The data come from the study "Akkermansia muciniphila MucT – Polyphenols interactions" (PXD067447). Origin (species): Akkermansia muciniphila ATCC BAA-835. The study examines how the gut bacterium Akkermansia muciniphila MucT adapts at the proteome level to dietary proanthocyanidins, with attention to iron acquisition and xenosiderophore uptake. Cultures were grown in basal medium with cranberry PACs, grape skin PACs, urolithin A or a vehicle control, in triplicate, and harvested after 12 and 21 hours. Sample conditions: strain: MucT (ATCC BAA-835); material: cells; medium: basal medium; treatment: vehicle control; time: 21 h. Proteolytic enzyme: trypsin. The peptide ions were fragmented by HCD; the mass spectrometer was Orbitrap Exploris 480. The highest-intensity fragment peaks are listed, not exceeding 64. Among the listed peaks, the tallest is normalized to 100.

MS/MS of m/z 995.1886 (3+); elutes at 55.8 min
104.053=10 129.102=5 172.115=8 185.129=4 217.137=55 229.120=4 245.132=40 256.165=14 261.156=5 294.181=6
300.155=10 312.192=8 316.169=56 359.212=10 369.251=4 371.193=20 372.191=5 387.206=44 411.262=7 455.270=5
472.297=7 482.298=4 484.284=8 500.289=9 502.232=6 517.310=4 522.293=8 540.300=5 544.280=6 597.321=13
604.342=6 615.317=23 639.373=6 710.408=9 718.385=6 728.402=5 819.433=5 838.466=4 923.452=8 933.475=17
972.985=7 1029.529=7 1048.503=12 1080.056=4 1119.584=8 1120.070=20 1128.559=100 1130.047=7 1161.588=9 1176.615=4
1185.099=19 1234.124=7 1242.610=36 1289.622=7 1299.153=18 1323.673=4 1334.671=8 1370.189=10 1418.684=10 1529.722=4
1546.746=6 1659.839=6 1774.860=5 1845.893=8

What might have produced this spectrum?
- MLAAIDLPTLVADLQEQLDNTNSKQNK [almost certain, 99%]

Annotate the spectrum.
M immonium: 104.053
y1-H2O: 129.102
int. LA: 185.129
a2: 217.137
int. ID: 229.120
b2: 245.132
int. LAA: 256.165
y2: 261.156
int. LPT-H2O: 294.181
int. AID: 300.155
int. LPT: 312.192
b3: 316.169
a4: 359.212
int. LAAI: 369.251
int. LQE: 371.193
y3-NH3: 372.191
b4: 387.206
int. PTLV: 411.262
a5: 472.297
int. PTLVA: 482.298
b5: 500.289
y4: 517.310
int. PTLVAD: 597.321
y5: 604.342
b6: 615.317
y6: 718.385
b7: 728.402
y7: 819.433
y16²⁺: 923.452
y8: 933.475
y17²⁺: 972.985
y18²⁺: 1029.529
y9: 1048.503
y19²⁺: 1080.056
y20-NH3²⁺: 1120.070
y10: 1161.588
y21-NH3²⁺: 1176.615
y22-NH3²⁺: 1234.124
y12: 1418.684
y13-NH3: 1529.722
y13: 1546.746
y14: 1659.839
y15: 1774.860
y16: 1845.893

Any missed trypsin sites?
Missed after K24; count 1.